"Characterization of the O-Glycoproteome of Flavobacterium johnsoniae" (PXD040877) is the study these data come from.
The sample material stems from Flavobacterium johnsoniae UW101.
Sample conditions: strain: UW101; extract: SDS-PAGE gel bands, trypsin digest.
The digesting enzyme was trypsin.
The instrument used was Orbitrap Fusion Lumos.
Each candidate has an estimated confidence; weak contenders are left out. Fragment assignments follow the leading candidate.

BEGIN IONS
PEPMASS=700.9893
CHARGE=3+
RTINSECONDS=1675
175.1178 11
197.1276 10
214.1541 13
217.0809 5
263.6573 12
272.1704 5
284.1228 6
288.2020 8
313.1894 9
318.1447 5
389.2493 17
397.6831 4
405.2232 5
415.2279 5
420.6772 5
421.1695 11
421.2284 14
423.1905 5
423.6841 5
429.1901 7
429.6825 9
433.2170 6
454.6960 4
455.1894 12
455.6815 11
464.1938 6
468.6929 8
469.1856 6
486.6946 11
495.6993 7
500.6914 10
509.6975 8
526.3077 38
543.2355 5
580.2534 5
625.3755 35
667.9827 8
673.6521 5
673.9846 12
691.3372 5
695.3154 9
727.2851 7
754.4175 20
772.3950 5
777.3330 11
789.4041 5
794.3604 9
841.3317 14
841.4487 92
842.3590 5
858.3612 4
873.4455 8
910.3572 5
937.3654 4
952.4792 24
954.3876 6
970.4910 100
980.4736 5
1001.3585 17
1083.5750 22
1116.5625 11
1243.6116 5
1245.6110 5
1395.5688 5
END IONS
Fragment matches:
175.1178  y1
288.2020  y2
389.2493  y3
526.3077  y4
263.6573  y4^2+
625.3755  y5
754.4175  y6
841.4487  y7
421.2284  y7^2+
970.4910  y8
1083.5750  y9
1243.6116  y10
313.1894  b3
858.3612  b7
429.6825  b7^2+
509.6975  b8^2+
952.4792  y8-H2O
433.2170  b4-NH3
580.2534  b5-NH3
727.2851  b6-NH3
794.3604  b7-CH4SO
841.3317  b7-NH3
420.6772  b7-H2O^2+
421.1695  b7-NH3^2+
954.3876  b8-CH4SO
1001.3585  b8-NH3
500.6914  b8-H2O^2+
214.1541  a2
695.3154  prec-NH3^3+
217.0809  internal ES
Match: QLAHM[Oxidation]M[Oxidation]NC[Carbamidomethyl]LESEVHTLR [99%]
PTMs: oxidation on M5, oxidation on M6 and carbamidomethylation on C8; Precursor mass error: -4.3 ppm; Explained intensity: 71%; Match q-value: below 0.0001; Observed mass: 2099.946 Da; Stretches of unproven order: Q1-A3, H4-N7